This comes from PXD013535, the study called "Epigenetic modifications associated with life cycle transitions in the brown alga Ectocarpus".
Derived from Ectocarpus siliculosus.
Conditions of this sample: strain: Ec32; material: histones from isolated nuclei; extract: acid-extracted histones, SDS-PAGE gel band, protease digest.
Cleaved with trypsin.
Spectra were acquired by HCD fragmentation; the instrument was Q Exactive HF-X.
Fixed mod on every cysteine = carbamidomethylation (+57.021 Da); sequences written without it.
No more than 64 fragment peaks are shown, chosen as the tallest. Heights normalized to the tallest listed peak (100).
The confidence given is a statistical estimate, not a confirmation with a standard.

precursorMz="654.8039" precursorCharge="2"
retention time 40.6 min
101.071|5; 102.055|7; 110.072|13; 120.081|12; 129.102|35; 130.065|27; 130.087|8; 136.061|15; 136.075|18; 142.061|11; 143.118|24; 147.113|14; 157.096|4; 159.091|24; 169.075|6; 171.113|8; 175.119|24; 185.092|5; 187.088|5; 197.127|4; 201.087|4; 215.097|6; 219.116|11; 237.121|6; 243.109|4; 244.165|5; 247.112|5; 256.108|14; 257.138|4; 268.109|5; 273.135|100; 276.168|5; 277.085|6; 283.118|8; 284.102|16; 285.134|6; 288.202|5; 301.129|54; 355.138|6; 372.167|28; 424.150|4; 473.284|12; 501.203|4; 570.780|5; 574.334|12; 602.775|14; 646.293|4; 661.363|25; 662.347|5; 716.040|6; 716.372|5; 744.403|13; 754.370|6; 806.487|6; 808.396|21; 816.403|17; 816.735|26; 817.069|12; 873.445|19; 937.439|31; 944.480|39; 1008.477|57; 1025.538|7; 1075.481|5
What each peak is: 175.119 = y(1), 288.202 = y(2), 473.284 = y(4), 574.334 = y(5), 661.363 = y(6), 808.396 = y(7), 937.439 = y(8), 1008.477 = y(9), 301.129 = b(2), 372.167 = b(3), 501.203 = b(4), 744.403 = y(7)-CH4SO, 873.445 = y(8)-CH4SO, 944.480 = y(9)-CH4SO, 283.118 = b(2)-H2O, 284.102 = b(2)-NH3, 355.138 = b(3)-NH3, 273.135 = a(2), 646.293 = precursor-NH3 2+, 201.087 = internal AE, 277.085 = internal EM[+15.9949], 101.071 = Q immonium, 102.055 = E immonium, 159.091 = W immonium
Possible sequences:
  NWAEM[+15.9949]STGQLR, probability 99%
Mods: oxidation on M5
Matched intensity: 57%
Backbone bonds with an ion: 8 of 10
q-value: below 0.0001
Protein's organism: Ectocarpus siliculosus
Residues whose order the peaks leave open: N1-W2, G8-Q9